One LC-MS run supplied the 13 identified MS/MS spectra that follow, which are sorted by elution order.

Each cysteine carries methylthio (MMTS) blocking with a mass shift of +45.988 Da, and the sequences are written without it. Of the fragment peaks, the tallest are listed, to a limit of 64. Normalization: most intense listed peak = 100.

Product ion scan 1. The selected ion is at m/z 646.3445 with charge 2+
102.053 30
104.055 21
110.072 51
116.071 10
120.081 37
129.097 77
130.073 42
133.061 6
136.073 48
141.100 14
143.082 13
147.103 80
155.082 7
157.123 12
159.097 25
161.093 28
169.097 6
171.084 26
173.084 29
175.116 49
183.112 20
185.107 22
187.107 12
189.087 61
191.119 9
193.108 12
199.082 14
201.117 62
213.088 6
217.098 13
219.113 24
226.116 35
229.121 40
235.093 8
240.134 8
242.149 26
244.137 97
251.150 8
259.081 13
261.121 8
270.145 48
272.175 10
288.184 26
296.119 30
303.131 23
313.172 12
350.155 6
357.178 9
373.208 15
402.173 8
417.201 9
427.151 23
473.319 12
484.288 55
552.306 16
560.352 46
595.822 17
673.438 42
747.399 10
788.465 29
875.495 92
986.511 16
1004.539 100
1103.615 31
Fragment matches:
ion	m/z
y4	473.32
y5	560.35
y6	673.44
y7	788.47
y8	875.50
y9	1004.54
y10	1103.62
y10²⁺	552.31
y11²⁺	595.82
b2	189.09
b4	417.20
b3-H2O	270.15
a2	161.09
Candidates: {"TSVESDISGLRK": "99%"}
Bond coverage: 8 of 11; Observed mass: 1290.674 Da

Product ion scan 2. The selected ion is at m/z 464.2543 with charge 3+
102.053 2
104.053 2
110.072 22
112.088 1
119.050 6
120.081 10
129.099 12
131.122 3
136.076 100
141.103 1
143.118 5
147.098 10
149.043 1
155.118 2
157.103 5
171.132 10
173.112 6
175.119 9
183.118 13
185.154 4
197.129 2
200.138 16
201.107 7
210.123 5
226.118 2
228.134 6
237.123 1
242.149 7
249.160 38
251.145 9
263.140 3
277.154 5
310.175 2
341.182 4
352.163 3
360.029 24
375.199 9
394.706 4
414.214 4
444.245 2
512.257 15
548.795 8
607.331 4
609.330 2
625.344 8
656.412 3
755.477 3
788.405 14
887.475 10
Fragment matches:
ion	m/z
y3	375.20
y4	512.26
y5	625.34
y6	788.41
y6²⁺	394.71
y7	887.48
y7²⁺	444.25
b2	277.15
a2	249.16
int(QV-CO)	200.14
int(QV)	228.13
int(IQ)	242.15
int(VY)	263.14
int(YLH)	414.21
immonium H	110.07
immonium Y	136.08
Candidates: {"YIQVVYLHNNK": "99%"}
Bond coverage: 6 of 10; Observed mass: 1389.741 Da

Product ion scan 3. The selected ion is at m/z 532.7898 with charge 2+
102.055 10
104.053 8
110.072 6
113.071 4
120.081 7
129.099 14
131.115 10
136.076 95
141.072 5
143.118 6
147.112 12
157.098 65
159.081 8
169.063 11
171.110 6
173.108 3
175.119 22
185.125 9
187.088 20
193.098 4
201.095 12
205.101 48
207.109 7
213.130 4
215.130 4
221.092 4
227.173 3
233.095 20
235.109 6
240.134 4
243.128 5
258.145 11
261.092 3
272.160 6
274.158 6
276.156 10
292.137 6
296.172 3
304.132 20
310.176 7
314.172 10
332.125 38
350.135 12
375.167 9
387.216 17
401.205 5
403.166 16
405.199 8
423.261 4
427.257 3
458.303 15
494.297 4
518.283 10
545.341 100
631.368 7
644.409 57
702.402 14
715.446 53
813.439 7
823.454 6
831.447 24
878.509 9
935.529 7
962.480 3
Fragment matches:
ion	m/z
y1	175.12
y5	545.34
y6	644.41
y7	715.45
y8	878.51
y9	935.53
b3	350.14
b2-H2O	169.06
b3-H2O	332.13
b4-H2O	403.17
a1	102.06
int(GY-CO)	193.10
int(GY)	221.09
int(YA)	235.11
int(AVS-H2O)	240.13
int(AVS)	258.15
int(SAL)	272.16
immonium Y	136.08
Candidates: {"EGYAVSALVR": "99%"}
Bond coverage: 6 of 9; Observed mass: 1063.565 Da

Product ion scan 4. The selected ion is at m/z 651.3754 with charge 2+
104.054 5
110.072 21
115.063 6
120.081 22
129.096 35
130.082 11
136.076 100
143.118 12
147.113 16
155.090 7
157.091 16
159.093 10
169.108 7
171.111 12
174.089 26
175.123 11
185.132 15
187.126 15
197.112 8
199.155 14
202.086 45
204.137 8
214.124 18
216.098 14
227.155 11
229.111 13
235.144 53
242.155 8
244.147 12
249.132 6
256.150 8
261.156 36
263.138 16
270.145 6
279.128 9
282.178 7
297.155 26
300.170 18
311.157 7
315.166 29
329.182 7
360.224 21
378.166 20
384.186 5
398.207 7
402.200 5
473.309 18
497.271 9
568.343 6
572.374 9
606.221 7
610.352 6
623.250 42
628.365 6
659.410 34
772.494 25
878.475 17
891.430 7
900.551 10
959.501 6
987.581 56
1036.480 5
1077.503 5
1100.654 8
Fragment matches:
ion	m/z
y1	147.11
y2	204.14
y3	261.16
y4	360.22
y5	473.31
y6	572.37
y7	659.41
y8	772.49
y9	900.55
y10	987.58
b2	202.09
b3	315.17
b4	402.20
b3-H2O	297.16
b4-H2O	384.19
a2	174.09
int(ISQ)	329.18
Candidates: {"NSISQISVLVGGK": "99%"}
Bond coverage: 11 of 12; Observed mass: 1300.736 Da

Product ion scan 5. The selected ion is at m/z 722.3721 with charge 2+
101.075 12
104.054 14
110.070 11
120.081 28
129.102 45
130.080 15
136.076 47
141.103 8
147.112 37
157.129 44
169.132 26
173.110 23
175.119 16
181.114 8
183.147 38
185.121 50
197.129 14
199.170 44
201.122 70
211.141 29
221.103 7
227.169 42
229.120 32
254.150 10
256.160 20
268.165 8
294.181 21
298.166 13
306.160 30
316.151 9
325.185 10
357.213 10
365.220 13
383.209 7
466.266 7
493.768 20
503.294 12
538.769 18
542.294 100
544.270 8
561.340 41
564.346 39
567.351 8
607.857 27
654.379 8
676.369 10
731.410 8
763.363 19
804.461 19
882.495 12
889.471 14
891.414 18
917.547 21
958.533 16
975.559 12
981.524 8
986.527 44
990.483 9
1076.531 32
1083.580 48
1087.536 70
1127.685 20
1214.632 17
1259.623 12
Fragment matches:
ion	m/z
y1	175.12
y2	306.16
y6	763.36
y7	891.41
y8	990.48
y9	1087.54
y9²⁺	544.27
y11	1259.62
b4	357.21
immonium M	104.05
Candidates: {"AIATPVQGVWDMR": "90%"}
Bond coverage: 7 of 12; Observed mass: 1442.730 Da
Looks chimeric with: DISPLLKDPVAFK, charge 2, m/z 721.92; its peaks: y1 147.11, b2 229.12, y2 294.18, b3 316.15, y3 365.22, y5 561.34, y6 676.37, y7 804.46, b8 882.50, y8 917.55, y10 1127.69

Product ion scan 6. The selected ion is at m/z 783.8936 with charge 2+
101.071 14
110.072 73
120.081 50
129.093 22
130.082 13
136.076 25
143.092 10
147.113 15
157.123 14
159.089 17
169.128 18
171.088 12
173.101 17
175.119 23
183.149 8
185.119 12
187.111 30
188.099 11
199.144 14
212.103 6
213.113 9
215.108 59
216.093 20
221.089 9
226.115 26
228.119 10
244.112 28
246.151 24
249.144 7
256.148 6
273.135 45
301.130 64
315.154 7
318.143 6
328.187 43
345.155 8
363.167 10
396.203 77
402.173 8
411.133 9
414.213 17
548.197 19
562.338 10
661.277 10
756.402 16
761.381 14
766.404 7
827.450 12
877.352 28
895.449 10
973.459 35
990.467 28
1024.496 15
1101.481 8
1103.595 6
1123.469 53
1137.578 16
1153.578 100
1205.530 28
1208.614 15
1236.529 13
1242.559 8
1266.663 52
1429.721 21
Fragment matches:
ion	m/z
y1	175.12
y9	1153.58
y10	1266.66
y11	1429.72
b2	301.13
b3	414.21
b3-H2O	396.20
a2	273.14
immonium Q	101.07
immonium H	110.07
immonium F	120.08
immonium Y	136.08
Candidates: {"HYLPNFQFTPFR": "90%"}
Bond coverage: 4 of 11; Observed mass: 1565.773 Da

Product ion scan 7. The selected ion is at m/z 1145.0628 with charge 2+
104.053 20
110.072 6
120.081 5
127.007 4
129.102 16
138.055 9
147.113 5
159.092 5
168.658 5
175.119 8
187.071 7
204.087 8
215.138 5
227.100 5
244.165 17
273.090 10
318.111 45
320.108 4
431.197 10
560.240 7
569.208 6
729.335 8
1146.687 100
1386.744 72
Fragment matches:
ion	m/z
y1	147.11
y2	244.17
y11	1386.74
b2	187.07
b3	318.11
b4	431.20
b5	560.24
y1-H2O	129.10
immonium M	104.05
immonium F	120.08
immonium W	159.09
Candidates: {"DAMIENQTPELFWEVNKPK": "90%"}
Bond coverage: 7 of 18; Observed mass: 2288.111 Da

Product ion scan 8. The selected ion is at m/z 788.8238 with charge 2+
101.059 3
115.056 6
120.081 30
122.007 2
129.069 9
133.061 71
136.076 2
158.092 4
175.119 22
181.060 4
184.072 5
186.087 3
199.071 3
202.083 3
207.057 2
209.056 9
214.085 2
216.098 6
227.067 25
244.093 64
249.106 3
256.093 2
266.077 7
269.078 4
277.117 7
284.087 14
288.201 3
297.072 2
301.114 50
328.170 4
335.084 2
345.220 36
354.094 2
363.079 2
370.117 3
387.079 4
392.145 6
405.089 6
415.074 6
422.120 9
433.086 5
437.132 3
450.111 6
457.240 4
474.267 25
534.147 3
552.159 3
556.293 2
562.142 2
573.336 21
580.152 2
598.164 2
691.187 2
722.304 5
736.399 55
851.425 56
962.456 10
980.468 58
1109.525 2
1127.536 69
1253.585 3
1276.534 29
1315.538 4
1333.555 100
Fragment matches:
ion	m/z
y1	175.12
y2	288.20
y4	474.27
y5	573.34
y6	736.40
y7	851.43
y8	980.47
y9	1127.54
y10	1276.53
y11	1333.56
b2	244.09
b3	301.11
b4	450.11
y1-NH3	158.09
y4-NH3	457.24
y8-H2O	962.46
y9-H2O	1109.53
y11-H2O	1315.54
y12-H2O²⁺	722.30
b2-NH3	227.07
b3-NH3	284.09
b4-NH3	433.09
b5-NH3	580.15
a2	216.10
int(QG)	186.09
int(CF-CO)	269.08
int(FE)	277.12
int(CF)	297.07
int(QGC)	335.08
int(GCF)	354.09
int(FED)	392.15
immonium F	120.08
immonium Y	136.08
Candidates: {"DQGCFEDYVEGLR": "99%"}
Bond coverage: 10 of 12; Observed mass: 1575.633 Da

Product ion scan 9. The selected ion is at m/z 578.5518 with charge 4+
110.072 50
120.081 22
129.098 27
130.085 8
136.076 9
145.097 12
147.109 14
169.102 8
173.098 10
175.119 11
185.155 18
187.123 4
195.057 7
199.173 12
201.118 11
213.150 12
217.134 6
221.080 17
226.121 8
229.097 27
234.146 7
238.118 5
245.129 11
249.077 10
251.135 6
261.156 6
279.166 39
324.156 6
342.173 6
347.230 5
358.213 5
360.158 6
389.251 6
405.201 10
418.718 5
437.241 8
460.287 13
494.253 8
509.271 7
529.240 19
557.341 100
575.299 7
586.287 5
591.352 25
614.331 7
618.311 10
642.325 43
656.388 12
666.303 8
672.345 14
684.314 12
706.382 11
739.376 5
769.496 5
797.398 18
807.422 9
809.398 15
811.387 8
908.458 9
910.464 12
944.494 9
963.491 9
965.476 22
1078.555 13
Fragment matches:
ion	m/z
y2	261.16
y4	509.27
y5	672.35
y6	809.40
y6²⁺	405.20
y7	908.46
y13²⁺	807.42
b2	229.10
b3	342.17
y1-NH3	130.09
immonium H	110.07
immonium F	120.08
immonium Y	136.08
Candidates: {"NNLVEQHIQDIVVHYTFNK": "90%"}
Bond coverage: 8 of 18; Observed mass: 2310.178 Da
Looks chimeric with: DYLHLPPEIVPATLR, charge 3, m/z 578.66; its peaks: y1 175.12, y3 389.25, y4 460.29, b4 529.24, y5 557.34, b5 642.33, b6 739.38, y7 769.50, b8 965.48, b9 1078.56

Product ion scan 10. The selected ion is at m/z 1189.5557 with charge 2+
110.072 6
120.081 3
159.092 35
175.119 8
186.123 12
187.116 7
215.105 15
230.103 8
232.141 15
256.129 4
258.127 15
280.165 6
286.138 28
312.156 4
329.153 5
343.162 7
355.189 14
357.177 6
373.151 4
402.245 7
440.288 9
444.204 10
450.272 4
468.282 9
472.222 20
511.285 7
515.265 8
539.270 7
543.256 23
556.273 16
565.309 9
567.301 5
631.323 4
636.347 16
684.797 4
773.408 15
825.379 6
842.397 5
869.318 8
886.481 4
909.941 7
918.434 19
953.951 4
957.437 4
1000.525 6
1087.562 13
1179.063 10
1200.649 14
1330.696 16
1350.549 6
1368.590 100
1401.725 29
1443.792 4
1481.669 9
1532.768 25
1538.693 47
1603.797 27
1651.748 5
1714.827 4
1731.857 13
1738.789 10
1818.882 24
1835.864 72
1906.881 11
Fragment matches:
ion	m/z
y1	175.12
y2	232.14
y8	869.32
y13	1368.59
y13²⁺	684.80
y14	1481.67
y15	1538.69
y18	1835.86
y18²⁺	918.43
y19	1906.88
y19²⁺	953.95
b2	215.11
b3	286.14
b4	472.22
b5	543.26
y3-H2O	329.15
int(APS)	256.13
int(PSIGL)	468.28
immonium W	159.09
Candidates: {"DVAWAPSIGLPTSTIASCSQDGR": "99%"}
Bond coverage: 10 of 22; Observed mass: 2377.097 Da

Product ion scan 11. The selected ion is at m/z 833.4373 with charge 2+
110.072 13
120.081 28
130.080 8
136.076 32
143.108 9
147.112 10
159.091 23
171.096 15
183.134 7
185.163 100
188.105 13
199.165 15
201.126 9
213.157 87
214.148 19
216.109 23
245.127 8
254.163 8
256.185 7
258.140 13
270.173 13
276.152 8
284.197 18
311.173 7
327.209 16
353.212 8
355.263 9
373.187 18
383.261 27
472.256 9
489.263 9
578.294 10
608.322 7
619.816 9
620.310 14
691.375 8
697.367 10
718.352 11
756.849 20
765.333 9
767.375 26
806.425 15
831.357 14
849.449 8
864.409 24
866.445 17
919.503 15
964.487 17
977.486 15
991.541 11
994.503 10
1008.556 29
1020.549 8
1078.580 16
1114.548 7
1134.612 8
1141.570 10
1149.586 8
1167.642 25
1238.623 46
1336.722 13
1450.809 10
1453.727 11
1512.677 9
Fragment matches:
ion	m/z
y1	147.11
y2	276.15
y4	489.26
y5	620.31
y6	767.38
y7	866.45
y8	994.50
y9	1141.57
y10	1238.62
y10²⁺	619.82
y12	1453.73
b2	213.16
b3	327.21
y2-H2O	258.14
y8-NH3	977.49
y12-H2O²⁺	718.35
a2	185.16
int(PF)	245.13
int(PFQ)	373.19
int(PFQV)	472.26
immonium F	120.08
Candidates: {"IVNTPFQVFMNVEK": "99%"}
Bond coverage: 11 of 13; Observed mass: 1664.860 Da

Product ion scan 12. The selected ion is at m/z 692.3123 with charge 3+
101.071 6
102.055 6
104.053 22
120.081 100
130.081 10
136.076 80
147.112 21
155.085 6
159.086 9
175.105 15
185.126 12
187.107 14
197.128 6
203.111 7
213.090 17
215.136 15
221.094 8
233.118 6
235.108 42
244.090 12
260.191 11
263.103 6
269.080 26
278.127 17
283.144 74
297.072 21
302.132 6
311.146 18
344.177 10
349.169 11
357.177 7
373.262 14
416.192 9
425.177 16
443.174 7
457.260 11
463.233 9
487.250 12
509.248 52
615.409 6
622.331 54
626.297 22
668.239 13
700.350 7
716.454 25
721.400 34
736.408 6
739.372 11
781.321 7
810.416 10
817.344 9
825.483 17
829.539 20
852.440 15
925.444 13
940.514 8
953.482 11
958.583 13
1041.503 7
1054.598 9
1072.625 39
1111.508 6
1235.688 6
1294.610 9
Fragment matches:
ion	m/z
y1	147.11
y4	463.23
y5	626.30
y7	810.42
y8	925.44
y10	1111.51
b2	263.10
a2	235.11
int(PGFN)	416.19
immonium Q	101.07
immonium M	104.05
immonium F	120.08
immonium Y	136.08
Candidates: {"DFPGFNASQDADALYNAMK": "90%"}
Bond coverage: 7 of 18; Observed mass: 2073.915 Da
Looks chimeric with: FYNELTEILLK, charge 2, m/z 691.88; its peaks: y5 615.41, y6 716.45, y7 829.54, y8 958.58, y9 1072.63, y10 1235.69

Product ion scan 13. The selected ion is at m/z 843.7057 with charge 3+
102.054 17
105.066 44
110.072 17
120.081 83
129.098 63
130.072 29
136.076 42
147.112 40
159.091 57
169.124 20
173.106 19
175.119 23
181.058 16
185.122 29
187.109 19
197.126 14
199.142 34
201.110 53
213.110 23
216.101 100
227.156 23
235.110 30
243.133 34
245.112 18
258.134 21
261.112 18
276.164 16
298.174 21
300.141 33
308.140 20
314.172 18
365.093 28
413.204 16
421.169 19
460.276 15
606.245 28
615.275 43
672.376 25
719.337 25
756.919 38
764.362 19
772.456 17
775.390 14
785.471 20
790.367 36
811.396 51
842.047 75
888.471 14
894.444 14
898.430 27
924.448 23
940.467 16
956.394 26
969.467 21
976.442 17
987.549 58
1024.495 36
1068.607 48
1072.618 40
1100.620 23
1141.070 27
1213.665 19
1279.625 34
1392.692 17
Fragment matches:
ion	m/z
y1	175.12
y3	421.17
y5	606.25
y6	719.34
y7	790.37
y8	976.44
immonium Y	136.08
immonium W	159.09
Candidates: {"TSWQDLSSWNYANWAIGQPCR": "90%"}
Bond coverage: 6 of 20; Observed mass: 2528.095 Da

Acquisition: Origin (species): Gallus gallus. Sample conditions: strain: specific-pathogen-free White Leghorn; material: spleen; time: 4 days post-infection. Digestion of the proteins employed trypsin. Data were collected on Q Exactive.